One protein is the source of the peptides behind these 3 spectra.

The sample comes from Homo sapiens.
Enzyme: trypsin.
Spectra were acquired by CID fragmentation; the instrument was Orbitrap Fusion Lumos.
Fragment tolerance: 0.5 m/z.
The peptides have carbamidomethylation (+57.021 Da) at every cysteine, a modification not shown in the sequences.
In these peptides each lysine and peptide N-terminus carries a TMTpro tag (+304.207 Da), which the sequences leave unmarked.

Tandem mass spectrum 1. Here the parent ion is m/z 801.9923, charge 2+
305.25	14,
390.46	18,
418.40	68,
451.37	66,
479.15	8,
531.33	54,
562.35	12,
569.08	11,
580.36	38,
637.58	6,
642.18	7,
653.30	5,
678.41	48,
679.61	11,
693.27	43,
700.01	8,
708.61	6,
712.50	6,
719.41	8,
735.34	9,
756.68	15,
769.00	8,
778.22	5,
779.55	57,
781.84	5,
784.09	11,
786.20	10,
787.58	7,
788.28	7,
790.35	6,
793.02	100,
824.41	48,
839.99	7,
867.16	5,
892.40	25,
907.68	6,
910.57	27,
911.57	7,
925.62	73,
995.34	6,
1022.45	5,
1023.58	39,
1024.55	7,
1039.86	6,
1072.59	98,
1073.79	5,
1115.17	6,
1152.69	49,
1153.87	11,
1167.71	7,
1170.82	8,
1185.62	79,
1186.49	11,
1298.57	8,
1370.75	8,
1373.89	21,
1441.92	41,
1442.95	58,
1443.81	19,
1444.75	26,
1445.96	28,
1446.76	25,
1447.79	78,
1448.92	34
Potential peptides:
1. LLFTMLEK - 99%
Labelled peaks: [(451.37, "y1"), (580.36, "y2"), (693.27, "y3"), (824.41, "y4"), (925.62, "y5"), (1072.59, "y6"), (1185.62, "y7"), (418.40, "b1"), (531.33, "b2"), (678.41, "b3"), (779.55, "b4"), (910.57, "b5"), (1023.58, "b6"), (1152.69, "b7"), (562.35, "y2-H2O"), (907.68, "y5-H2O"), (1167.71, "y7-H2O"), (892.40, "b5-H2O"), (390.46, "a1"), (793.02, "precursor-H2O(2+)"), (679.61, "b3 M+1"), (911.57, "b5 M+1"), (1024.55, "b6 M+1"), (1073.79, "y6 M+1"), (1153.87, "b7 M+1"), (1186.49, "y7 M+1")]

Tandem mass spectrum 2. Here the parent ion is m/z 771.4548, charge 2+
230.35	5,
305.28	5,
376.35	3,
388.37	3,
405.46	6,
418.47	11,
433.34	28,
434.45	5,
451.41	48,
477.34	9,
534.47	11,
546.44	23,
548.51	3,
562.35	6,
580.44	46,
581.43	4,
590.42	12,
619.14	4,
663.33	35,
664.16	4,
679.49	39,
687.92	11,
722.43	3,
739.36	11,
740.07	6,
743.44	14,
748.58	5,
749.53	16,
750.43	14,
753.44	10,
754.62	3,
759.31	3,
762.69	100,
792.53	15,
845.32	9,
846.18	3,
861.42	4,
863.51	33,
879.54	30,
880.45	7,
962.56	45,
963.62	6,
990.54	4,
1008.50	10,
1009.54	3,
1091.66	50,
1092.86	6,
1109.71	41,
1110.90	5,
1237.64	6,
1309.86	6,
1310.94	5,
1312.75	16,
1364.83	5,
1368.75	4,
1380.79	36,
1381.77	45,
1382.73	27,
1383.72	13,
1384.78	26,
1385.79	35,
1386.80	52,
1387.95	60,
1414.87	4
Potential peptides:
1. QTESLVEK - 99%
Labelled peaks: [(451.41, "y1"), (580.44, "y2"), (679.49, "y3"), (792.53, "y4"), (879.54, "y5"), (1008.50, "y6"), (1109.71, "y7"), (433.34, "b1"), (534.47, "b2"), (663.33, "b3"), (863.51, "b5"), (962.56, "b6"), (1091.66, "b7"), (562.35, "y2-H2O"), (990.54, "y6-H2O"), (546.44, "y7-H2O(2+)"), (405.46, "a1"), (722.43, "a4"), (762.69, "precursor-H2O(2+)"), (434.45, "b1 M+1"), (581.43, "y2 M+1"), (664.16, "b3 M+1"), (880.45, "y5 M+1"), (963.62, "b6 M+1"), (1009.54, "y6 M+1"), (1110.90, "y7 M+1")]

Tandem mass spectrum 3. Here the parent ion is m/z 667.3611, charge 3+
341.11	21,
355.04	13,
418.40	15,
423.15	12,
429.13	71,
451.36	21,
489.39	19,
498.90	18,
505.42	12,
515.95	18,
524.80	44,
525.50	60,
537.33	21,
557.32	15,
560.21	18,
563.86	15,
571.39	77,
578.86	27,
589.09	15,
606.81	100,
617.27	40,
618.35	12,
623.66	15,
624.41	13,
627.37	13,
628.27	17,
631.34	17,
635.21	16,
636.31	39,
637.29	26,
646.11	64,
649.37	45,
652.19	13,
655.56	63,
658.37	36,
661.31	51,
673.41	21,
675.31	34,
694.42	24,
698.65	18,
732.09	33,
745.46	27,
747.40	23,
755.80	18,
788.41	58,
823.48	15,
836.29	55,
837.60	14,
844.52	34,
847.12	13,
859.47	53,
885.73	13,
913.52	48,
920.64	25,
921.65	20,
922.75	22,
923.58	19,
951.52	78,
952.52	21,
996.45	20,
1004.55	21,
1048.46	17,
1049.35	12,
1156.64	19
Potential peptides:
1. LAQQVCHAIANISDR - 99%
Labelled peaks: [(675.31, "y6"), (788.41, "y7"), (859.47, "y8"), (996.45, "y9"), (498.90, "y9(2+)"), (1156.64, "y10"), (578.86, "y10(2+)"), (628.27, "y11(2+)"), (418.40, "b1"), (489.39, "b2"), (617.27, "b3"), (745.46, "b4"), (844.52, "b5"), (1004.55, "b6"), (571.39, "b7(2+)"), (606.81, "b8(2+)"), (755.80, "b11(2+)"), (913.52, "b14(2+)"), (847.12, "b13-H2O(2+)"), (661.31, "precursor-H2O(3+)"), (618.35, "b3 M+1")]

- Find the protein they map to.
  Condensin complex subunit 1 (NCAPD2, Q15021).

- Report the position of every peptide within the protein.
  LAQQVCHAIANISDR (811-825), LLFTMLEK (1058-1065), QTESLVEK (1202-1209).

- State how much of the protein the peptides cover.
  They cover 2% of the protein, 31 of its 1401 residues.